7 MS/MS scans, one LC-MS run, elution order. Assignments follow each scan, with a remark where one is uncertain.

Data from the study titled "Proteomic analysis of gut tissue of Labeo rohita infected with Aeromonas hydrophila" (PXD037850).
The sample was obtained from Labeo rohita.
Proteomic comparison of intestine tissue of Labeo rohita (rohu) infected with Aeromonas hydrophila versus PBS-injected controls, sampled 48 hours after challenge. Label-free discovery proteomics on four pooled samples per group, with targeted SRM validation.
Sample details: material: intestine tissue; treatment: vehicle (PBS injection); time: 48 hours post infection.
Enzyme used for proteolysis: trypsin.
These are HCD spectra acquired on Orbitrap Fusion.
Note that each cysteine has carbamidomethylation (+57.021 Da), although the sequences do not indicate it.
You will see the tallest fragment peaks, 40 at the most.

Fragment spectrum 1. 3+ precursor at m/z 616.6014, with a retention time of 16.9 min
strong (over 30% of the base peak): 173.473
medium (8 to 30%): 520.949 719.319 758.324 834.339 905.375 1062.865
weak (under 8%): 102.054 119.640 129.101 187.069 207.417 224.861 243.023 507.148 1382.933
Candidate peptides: {"KAGGEGEEANADDEEQAK": "about even"}
Assignments: 102.054 [imm(E)] | 129.101 [y1-H2O] | 719.319 [y6] | 758.324 [b8] | 834.339 [y7] | 905.375 [y8]

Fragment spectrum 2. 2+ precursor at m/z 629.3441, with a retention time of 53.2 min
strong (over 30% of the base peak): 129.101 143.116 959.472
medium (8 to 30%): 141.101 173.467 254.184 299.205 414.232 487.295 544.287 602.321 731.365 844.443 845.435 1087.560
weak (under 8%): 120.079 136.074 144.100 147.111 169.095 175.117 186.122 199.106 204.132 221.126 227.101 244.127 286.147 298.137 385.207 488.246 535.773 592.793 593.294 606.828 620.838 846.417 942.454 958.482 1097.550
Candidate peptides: {"KVADYRNHVR": "about even"}
Assignments: 136.074 [imm(Y)] | 175.117 [y1] | 299.205 [b3] | 414.232 [b4] | 844.443 [y6] | 942.454 [y7-NH3] | 959.472 [y7]

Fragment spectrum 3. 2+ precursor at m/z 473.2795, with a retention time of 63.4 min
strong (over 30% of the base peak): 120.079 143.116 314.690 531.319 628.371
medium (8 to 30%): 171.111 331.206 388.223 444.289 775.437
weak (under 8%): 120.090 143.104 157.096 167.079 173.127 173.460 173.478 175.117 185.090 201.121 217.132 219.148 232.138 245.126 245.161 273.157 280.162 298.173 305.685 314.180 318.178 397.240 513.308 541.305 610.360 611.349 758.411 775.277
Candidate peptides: {"LGFSGLPVR": "about even"}
Assignments: 120.079 [imm(F)] | 143.116 [a2] | 171.111 [b2] | 175.117 [y1] | 305.685 [y6-H2O(2+)] | 314.690 [y6(2+)] | 318.178 [b3] | 388.223 [y7(2+)] | 610.360 [y6-H2O] | 611.349 [y6-NH3] | 628.371 [y6] | 758.411 [y7-NH3] | 775.437 [y7]

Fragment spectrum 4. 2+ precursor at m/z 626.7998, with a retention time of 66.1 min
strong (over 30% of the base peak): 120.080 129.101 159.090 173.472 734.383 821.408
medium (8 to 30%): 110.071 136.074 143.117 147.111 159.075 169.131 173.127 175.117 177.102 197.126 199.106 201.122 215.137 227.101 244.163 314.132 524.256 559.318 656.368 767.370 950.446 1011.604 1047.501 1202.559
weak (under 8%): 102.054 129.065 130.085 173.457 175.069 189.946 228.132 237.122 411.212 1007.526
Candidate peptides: unknown

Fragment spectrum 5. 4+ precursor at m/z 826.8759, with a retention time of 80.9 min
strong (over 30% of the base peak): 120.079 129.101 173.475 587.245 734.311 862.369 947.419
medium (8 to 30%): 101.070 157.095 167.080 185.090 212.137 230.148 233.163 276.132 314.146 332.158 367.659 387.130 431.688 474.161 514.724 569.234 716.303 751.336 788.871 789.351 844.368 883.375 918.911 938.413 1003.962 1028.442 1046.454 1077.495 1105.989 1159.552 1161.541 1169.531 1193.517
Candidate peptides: no confident match

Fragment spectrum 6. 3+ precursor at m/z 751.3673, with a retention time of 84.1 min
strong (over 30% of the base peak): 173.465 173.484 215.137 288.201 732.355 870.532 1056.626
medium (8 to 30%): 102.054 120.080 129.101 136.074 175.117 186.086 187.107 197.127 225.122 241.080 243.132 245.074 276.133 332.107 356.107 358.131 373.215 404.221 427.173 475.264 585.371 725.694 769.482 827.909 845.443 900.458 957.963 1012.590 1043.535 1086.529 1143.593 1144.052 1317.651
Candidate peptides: no confident match

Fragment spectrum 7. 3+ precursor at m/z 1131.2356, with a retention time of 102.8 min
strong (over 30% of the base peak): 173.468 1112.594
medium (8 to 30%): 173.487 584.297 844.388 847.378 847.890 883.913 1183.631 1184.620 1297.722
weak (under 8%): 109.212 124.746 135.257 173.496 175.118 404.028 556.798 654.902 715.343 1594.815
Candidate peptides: {"AGGVADLMETYGSLDNVAMVTLAPELANSAAAIR": "about even"}
Assignments: 175.118 [y1] | 556.798 [y11(2+)] | 584.297 [b7] | 715.343 [b8] | 844.388 [b9] | 1112.594 [y11] | 1183.631 [y12] | 1594.815 [y31-H2O(2+)]